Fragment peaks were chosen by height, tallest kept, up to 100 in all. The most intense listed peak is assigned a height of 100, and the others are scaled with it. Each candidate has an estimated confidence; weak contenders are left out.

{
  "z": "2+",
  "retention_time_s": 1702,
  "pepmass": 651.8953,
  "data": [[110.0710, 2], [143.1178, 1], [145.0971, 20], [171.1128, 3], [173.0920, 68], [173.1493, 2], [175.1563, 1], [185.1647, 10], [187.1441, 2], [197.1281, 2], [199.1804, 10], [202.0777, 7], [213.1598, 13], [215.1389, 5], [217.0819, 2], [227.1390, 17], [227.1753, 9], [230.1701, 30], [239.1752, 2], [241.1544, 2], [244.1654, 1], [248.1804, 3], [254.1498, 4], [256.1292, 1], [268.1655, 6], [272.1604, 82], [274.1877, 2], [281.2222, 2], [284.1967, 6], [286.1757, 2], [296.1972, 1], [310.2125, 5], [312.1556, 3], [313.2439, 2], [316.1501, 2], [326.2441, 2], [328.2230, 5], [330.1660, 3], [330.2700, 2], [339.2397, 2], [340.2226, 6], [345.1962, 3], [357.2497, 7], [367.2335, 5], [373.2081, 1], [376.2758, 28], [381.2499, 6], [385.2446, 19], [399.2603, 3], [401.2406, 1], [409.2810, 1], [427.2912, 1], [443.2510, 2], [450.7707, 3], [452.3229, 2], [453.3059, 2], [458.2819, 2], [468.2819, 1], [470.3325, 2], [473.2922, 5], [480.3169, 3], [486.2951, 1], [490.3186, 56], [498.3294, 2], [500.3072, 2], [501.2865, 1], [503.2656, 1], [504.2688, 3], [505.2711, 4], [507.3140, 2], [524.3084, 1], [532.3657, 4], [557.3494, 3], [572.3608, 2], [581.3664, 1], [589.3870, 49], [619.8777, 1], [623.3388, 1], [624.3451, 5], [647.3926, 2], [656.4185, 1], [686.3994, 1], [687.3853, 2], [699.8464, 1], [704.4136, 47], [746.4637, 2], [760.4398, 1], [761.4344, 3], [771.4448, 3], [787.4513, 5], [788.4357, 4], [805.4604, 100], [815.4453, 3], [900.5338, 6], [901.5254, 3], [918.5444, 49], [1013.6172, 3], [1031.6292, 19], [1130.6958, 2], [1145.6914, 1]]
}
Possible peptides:
1. TAVLLTDVNK(tmt) 99%
Modified residues: a TMT 6/10/11-plex tag on K10
Calculated monoisotopic mass: 1301.7758 Da
Mass error: +0.2 ppm
Backbone bonds with an ion: 8 of 9
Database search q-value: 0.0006
Residues the ladder does not order: T1-A2
Identified fragments: y5 (805.4604), b3 (272.1604), b2 (173.0920), y2 (490.3186), y6 (918.5444), y3 (589.3870), y4 (704.4136), cleaved tag (230.1701), y1 (376.2758), a2 (145.0971), b4 (385.2446), y7 (1031.6292), internal VL (213.1598), internal LL-CO (199.1804), internal VL-CO (185.1647), internal LL (227.1753), a4 (357.2497), y6-H2O (900.5338), internal AVL (284.1967), y2-NH3 (473.2922), b4-H2O (367.2335), internal LT (215.1389), internal LLT (328.2230), internal LLT-H2O (310.2125), y5-H2O (787.4513), y5-NH3 (788.4357), b3-H2O (254.1498), y6-NH3 (901.5254), y6-H2O²⁺ (450.7707), b5-H2O (480.3169), internal LTD (330.1660), y7-H2O (1013.6172), internal LTD-H2O (312.1556), internal AV (171.1128), internal TD (217.0819), y4-NH3 (687.3853), b5 (498.3294), a5 (470.3325), internal LLTD (443.2510), internal TDV (316.1501), internal LT-H2O (197.1281), y7-H2O²⁺ (507.3140), internal LT-CO (187.1441), y3-NH3 (572.3608), y8 (1130.6958), internal VLL (326.2441), internal AV-CO (143.1178), a3 (244.1654), b6-H2O (581.3664), internal VLLT (427.2912), y4-H2O (686.3994)

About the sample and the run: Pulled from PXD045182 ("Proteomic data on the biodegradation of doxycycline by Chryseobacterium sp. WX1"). Sample source (organism): Chryseobacterium sp. P567. The sample: strain: WX1; material: cells; time: 24 h; medium: doxycycline degradation medium. The sample was digested using trypsin. MS2 spectra: HCD, acquired on Orbitrap Exploris 480.